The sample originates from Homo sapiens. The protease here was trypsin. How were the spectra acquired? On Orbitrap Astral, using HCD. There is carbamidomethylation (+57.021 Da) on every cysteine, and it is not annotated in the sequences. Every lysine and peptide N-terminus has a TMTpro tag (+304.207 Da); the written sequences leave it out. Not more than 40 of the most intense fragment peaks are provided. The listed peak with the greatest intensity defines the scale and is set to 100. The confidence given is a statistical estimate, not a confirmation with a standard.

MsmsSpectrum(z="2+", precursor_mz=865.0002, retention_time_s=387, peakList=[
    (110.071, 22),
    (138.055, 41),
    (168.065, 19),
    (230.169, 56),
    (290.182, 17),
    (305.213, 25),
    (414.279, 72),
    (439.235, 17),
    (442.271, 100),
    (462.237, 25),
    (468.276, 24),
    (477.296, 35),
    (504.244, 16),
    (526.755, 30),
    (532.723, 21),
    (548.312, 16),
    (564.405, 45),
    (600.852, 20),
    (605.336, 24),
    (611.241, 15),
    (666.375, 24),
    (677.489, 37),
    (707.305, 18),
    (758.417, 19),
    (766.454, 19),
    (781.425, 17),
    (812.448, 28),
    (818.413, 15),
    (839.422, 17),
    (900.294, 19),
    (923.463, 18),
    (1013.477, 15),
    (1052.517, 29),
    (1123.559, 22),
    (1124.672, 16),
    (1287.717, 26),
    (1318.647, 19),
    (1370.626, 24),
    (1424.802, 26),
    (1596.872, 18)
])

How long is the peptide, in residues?
Number of residues: 9.

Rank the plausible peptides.
HYGFNEILK
P(correct): 98%

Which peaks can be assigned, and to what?
564.405 → y(2)
677.489 → y(3)
1124.672 → y(7)
1287.717 → y(8)
442.271 → b(1)
605.336 → b(2)
923.463 → b(5)
462.237 → b(5)++
1052.517 → b(6)
526.755 → b(6)++
414.279 → a(1)
504.244 → int. FNEI
110.071 → immonium H
305.213 → whole tag

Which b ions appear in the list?
b1, b2, b5 and b6.

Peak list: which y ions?
y2, y3, y7 and y8.